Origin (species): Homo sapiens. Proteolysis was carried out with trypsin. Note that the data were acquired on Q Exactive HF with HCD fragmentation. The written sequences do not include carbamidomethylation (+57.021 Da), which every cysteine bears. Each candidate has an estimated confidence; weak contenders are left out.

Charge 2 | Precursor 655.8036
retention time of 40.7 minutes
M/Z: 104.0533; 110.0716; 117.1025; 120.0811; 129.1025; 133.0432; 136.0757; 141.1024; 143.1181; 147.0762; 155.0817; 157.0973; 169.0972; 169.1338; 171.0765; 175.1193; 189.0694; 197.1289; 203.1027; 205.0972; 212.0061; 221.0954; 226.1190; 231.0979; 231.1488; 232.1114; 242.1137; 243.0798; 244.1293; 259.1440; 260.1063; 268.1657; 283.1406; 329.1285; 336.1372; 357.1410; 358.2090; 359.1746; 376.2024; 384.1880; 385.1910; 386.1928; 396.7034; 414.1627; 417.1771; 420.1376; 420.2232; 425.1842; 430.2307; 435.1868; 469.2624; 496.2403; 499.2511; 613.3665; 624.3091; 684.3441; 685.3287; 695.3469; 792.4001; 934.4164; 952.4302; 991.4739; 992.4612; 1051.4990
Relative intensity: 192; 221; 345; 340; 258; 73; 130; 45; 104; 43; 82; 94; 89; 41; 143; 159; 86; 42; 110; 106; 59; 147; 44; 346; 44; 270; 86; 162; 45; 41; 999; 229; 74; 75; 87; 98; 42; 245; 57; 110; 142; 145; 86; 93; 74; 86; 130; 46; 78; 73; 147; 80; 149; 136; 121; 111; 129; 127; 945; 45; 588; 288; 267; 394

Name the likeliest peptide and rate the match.
* VCVCPAGFTGSR, probability 99%

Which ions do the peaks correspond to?
175.1193 y(1) | 420.2232 y(4) | 624.3091 y(6) | 695.3469 y(7) | 792.4001 y(8) | 396.7034 y(8)++ | 952.4302 y(9) | 1051.4990 y(10) | 260.1063 b(2) | 359.1746 b(3) | 934.4164 y(9)-H2O | 232.1114 a(2) | 141.1024 int(PA-CO) | 169.0972 int(PA) | 205.0972 int(GF) | 226.1190 int(PAG) | 329.1285 int(CPA) | 420.1376 int(CVC) | 120.0811 imm. F | 133.0432 imm. C(cam)

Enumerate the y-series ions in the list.
y1, y4, y6, y7, y8, y9 and y10.

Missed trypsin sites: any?
No, none.

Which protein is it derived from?
Basement membrane-specific heparan sulfate proteoglycan core protein (HSPG2, P98160), residues 3868 to 3879.